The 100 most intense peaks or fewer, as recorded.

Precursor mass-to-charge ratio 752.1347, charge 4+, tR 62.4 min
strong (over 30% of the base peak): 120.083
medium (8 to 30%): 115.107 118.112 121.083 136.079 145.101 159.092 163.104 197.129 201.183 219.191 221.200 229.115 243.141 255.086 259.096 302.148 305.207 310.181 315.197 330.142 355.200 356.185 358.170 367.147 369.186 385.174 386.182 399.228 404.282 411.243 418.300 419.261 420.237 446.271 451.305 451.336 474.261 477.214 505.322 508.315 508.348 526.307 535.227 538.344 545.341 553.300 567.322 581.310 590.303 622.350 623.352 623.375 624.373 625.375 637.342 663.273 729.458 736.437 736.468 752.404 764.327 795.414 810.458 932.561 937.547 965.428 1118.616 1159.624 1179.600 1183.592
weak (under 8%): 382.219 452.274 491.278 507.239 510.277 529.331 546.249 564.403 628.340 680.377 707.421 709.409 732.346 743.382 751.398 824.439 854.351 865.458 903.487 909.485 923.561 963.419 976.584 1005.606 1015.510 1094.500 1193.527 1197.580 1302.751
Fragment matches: 115.107 is tag reporter, 118.112 is tag reporter, 404.282 is b1, 446.271 is y4, 505.322 is b2, 545.341 is y5, 709.409 is b4, 729.458 is y7, 810.458 is b5, 923.561 is b6
Assignment: [iTRAQ8plex]-VTFGTLFNDDQC[Carbamidomethyl]ANIFEALVGTLR, fairly confident
Calculated monoisotopic mass: 3004.5271 Da; Intensity explained: 9%; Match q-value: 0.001; Observed mass: 3004.510 Da; Residues the ladder does not order: F3-G4, F7-E17, A18-L19, G21-R24

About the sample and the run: The sample was prepared from Arachis hypogaea. Recorded for this sample: run type: fraction series; material: shell; extract: high-pH reversed-phase peptide fraction; itraq channels: mixed treatment conditions. Proteins were proteolysed with trypsin. Instrument for these spectra: TripleTOF 5600.